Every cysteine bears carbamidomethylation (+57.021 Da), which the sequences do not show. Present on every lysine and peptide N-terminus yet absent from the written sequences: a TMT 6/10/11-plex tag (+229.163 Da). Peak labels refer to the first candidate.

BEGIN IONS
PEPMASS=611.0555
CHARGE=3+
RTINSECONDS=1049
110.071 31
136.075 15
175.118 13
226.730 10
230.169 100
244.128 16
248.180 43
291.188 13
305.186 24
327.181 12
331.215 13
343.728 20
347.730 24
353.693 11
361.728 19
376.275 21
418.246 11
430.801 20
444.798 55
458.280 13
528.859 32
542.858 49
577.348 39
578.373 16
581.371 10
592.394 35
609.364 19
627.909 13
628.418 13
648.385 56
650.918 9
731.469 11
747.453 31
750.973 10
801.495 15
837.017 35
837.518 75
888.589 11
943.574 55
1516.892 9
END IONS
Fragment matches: cleaved tag at 230.169, b1 at 331.215, y1 at 376.275, b2 at 418.246, b4^2+ at 444.798, b6^2+ at 542.858, y4 at 577.348, b7^2+ at 592.394, b8^2+ at 627.909, b8^2+ isotope at 628.418, y5 at 648.385, y9^2+ at 650.918, y6 at 747.453, y11^2+ at 750.973, b4 at 888.589, y8 at 943.574
Sequences that fit:
1) TSLKPVVAGGSK | almost certain, 99%
Precursor mass error: -5.5 ppm | Matched intensity: 51% | Backbone bonds with an ion: 8 of 11

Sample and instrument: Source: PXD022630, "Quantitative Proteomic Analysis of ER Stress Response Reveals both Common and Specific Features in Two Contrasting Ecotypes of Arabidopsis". Taxon: Arabidopsis thaliana. The sample: material: whole seedlings. Digestion of the proteins employed trypsin. Fragmentation: HCD; instrument: Q Exactive.